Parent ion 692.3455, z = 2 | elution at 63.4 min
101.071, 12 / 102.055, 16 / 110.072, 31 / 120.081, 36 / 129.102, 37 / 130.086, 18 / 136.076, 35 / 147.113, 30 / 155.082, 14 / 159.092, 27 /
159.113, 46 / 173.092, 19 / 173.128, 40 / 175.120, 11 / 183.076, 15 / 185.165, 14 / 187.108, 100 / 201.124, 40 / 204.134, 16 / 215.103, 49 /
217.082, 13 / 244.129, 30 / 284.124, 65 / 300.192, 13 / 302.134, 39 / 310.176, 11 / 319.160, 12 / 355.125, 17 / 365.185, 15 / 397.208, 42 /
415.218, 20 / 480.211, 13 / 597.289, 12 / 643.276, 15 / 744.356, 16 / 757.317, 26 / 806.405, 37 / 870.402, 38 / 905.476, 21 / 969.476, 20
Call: DVSLVINYDM[+15.9949]AK (99%)
Modifications: oxidation on M10
Elemental formula: C60H98N14O21S
Calculated mass: 1382.6752 Da
Error: +0.9 ppm
Matched intensity: 62%
Bonds covered: 9 of 11
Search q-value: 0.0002
Residues the ladder does not order: D1-V2, M10-A11
Ions assigned: 187.108: a2, 284.124: b3-H2O, 215.103: b2, 397.208: b4-H2O, 201.124: y2-NH3, 302.134: b3, 870.402: y7, 806.405: y7-CH4SO, 129.102: y1-H2O, 136.076: imm Y, 147.113: y1, 757.317: y6, 905.476: y8-CH4SO, 969.476: y8, 415.218: b4, 130.086: y1-NH3, 365.185: y3, 643.276: y5, 480.211: y4, 300.192: int VSL

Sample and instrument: Organism of origin: Drosophila melanogaster. Digestion enzyme: trypsin. Instrument used: Q Exactive. Fragmentation used: HCD.